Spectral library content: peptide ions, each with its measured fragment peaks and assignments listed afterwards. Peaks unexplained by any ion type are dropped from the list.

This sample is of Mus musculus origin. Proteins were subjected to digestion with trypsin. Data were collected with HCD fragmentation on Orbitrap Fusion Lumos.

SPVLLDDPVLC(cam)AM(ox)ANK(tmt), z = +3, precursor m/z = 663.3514
133.043 18 imm(C(cam))
157.097 15 a2
169.133 19 int PV-CO
185.092 17 b2
197.128 20 int PV
230.170 52 tag ion
266.150 9 b3-H2O
274.122 8 int LC(cam)
284.160 44 b3
310.212 20 int PVL
328.114 8 int DDP
344.145 8 int LDD
369.249 10 a4
376.275 63 y1
379.110 8 int C(cam)AM(ox)
397.244 33 b4
457.229 9 int LLDD
473.292 15 y2-NH3
490.318 78 y2
510.328 15 b5
538.323 10 int PVLLD
561.355 100 y3
625.355 16 b6
644.392 51 y4-CH4SO
653.350 18 int PVLLDD
708.390 22 y4
715.429 48 y5-CH4SO
722.371 19 b7-H2O
740.381 64 b7
779.426 16 y5
837.433 16 b8
875.459 45 y6-CH4SO
936.501 40 b9
939.457 13 y6
988.543 22 y7-CH4SO
1052.540 7 y7
Reliability: 0.99

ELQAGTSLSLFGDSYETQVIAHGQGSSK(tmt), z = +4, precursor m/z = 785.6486
120.081 67 imm(F)
136.075 33 imm(Y)
173.128 11 int SL-CO
200.139 6 int QV-CO
201.123 9 int SL
209.103 10 int AH
215.139 20 a2
225.123 11 b2-H2O
228.134 6 int QV
230.113 17 int TQ
230.170 20 tag ion
242.150 8 int LQ
243.133 6 b2
293.113 10 int YE
320.124 12 int FGD
329.182 13 int TQV
353.182 35 b3-H2O
371.192 10 b3
376.275 27 y1
424.219 8 b4-H2O
463.308 18 y2
465.254 23 y7^2+
481.241 8 b5-H2O
500.772 10 y8^2+
550.340 13 y3
557.314 8 y9^2+
582.288 6 b6-H2O
606.849 7 y10^2+
607.360 41 y4
718.393 6 y5-NH3
721.401 15 y12^2+
721.904 16 y12^2+ M+1
735.420 18 y5
792.441 100 y6
869.438 8 b9-H2O
929.500 61 y7
988.488 6 y17-NH3^2+
996.994 6 y17^2+
997.498 13 y17^2+ M+1
1000.537 57 b10
1113.621 33 y9
1212.690 8 y10
Reliability: 0.99